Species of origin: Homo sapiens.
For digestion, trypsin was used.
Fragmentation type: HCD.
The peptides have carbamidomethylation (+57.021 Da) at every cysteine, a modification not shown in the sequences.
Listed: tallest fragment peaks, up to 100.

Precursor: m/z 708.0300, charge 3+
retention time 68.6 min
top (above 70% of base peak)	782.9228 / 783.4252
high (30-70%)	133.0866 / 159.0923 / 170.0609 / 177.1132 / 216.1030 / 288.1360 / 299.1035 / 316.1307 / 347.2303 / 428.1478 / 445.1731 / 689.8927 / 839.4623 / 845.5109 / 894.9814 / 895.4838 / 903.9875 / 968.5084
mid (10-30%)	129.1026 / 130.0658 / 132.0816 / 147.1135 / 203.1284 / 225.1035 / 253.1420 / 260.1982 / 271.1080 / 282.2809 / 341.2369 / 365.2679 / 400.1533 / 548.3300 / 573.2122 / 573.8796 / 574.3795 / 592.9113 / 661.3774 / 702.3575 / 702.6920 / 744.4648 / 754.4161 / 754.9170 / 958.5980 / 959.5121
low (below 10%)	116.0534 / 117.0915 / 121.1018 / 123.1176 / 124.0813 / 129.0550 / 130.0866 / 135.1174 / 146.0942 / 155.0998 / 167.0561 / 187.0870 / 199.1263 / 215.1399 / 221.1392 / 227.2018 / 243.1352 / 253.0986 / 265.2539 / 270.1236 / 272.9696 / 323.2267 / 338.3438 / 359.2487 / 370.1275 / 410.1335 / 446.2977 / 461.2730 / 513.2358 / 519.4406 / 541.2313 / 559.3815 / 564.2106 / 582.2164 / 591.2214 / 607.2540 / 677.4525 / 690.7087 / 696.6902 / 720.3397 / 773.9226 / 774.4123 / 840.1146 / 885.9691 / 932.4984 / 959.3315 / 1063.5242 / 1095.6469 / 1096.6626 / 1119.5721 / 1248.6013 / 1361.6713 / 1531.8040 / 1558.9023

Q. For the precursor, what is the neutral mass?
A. (m/z − 1.00728) × 3 = 2121.068 Da.

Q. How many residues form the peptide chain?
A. 19 amino acid residues.

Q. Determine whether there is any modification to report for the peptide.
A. Modifications to report: none.

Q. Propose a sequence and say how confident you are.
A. WEELGEGPEHLTGQLVSLK (confidence 0.90)

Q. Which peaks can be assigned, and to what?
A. y1-H2O 129.1026; y1-NH3 130.0866; y1 147.1135; imm(W) 159.0923; y4-NH3++ 215.1399; int EL 243.1352; y2 260.1982; a2 288.1360; b2 316.1307; y3 347.2303; b3 445.1731; y4 446.2977; y10++ 548.3300; y5 559.3815; y12++ 661.3774; y13++ 689.8927; precursor-NH3+++ 702.3575; precursor-NH3+++ isotope 702.6920; y7 744.4648; y14++ 754.4161; y14++ isotope 754.9170; y15-H2O++ 773.9226; y15-NH3++ 774.4123; y15++ 782.9228; y15++ isotope 783.4252; y16++ 839.4623; y8 845.5109; y17-H2O++ 894.9814; y17-H2O++ isotope 895.4838; y17++ 903.9875; y9 958.5980; y18-H2O++ 959.5121; y18++ 968.5084; y10 1095.6469

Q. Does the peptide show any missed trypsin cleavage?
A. Zero missed sites.